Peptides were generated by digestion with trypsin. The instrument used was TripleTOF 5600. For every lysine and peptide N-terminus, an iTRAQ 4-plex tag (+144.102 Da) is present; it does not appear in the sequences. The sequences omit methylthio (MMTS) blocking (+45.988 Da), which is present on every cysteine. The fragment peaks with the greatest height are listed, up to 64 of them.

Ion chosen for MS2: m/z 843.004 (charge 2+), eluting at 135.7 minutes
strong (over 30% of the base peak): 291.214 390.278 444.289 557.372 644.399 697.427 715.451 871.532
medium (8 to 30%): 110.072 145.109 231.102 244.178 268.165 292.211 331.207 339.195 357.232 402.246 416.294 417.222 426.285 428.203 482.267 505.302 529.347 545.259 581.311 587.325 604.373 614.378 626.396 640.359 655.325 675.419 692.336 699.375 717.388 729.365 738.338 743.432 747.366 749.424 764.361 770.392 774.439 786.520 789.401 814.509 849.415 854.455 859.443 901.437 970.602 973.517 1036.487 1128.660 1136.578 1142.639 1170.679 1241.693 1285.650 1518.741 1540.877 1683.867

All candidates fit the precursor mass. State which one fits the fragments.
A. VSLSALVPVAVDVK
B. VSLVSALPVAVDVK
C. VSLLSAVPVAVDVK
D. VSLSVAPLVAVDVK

C, sequence VSLLSAVPVAVDVK.

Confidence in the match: fairly high, 90%
Assignments: 145.109 [intact tag] | 244.178 [b1] | 268.165 [int. AVP] | 291.214 [y1] | 331.207 [b2] | 390.278 [y2] | 416.294 [a3] | 426.285 [b3-H2O] | 444.289 [b3] | 505.302 [y3] | 557.372 [b4] | 604.373 [y4] | 626.396 [b5-H2O] | 644.399 [b5] | 675.419 [y5] | 697.427 [b6-H2O] | 715.451 [b6] | 814.509 [b7] | 871.532 [y7] | 970.602 [y8] | 1128.660 [y10]